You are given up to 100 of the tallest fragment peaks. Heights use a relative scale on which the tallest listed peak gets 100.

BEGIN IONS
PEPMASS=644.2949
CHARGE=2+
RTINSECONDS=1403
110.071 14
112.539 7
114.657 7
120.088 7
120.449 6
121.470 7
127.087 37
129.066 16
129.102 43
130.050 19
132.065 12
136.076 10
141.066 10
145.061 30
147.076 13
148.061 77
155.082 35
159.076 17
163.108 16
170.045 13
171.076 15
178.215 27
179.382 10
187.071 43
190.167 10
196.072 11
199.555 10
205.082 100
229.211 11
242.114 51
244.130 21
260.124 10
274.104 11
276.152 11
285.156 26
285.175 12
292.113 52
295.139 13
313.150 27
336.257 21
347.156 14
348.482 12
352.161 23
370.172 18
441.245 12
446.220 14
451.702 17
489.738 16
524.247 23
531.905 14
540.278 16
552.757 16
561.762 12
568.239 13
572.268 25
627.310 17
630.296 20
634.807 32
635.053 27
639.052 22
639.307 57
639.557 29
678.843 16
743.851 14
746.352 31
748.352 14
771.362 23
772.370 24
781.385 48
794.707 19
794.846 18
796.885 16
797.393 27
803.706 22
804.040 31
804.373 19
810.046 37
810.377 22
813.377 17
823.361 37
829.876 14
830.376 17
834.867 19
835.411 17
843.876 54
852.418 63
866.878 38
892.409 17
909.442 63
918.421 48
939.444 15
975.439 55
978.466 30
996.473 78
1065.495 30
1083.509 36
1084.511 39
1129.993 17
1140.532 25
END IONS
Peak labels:
148.061,y1
292.113,y3
918.421,y11
975.439,y12
155.082,b2
242.114,b3
313.150,b4
370.172,b5
627.310,b8
781.385,b10
852.418,b11
939.444,b12
996.473,b13
1140.532,b15
130.050,y1-H2O
274.104,y3-H2O
295.139,b4-H2O
352.161,b5-H2O
978.466,b13-H2O
127.087,a2
285.156,a4
Best hit: GPSAGVTGPGASGGSE
How sure: weak, 55%
Competing matches: GPSAGVTGPGASGSGE, weak, 40%
Precursor neutral mass: 1286.575 Da

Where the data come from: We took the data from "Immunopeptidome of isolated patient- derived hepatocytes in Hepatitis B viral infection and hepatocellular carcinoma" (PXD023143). The sample material stems from Homo sapiens. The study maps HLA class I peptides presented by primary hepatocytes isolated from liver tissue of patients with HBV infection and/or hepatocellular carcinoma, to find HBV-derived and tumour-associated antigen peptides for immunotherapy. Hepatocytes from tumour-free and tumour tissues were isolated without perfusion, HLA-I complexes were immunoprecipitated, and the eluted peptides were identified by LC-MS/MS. HLA-I immunoprecipitation from isolated hepatocytes; peptides eluted with 0.15% TFA, 10 kDa filtered, C18/HLB desalted; nanoLC (50 cm C18, 2 h gradient) on Orbitrap Fusion Lumos, positive mode, DDA with HCD fragmentation. Sample conditions: extract: HLA-I bound peptides (immunoprecipitation). Prep note: protease digestion skipped. Spectra were acquired by HCD fragmentation; the instrument was Orbitrap Fusion Lumos.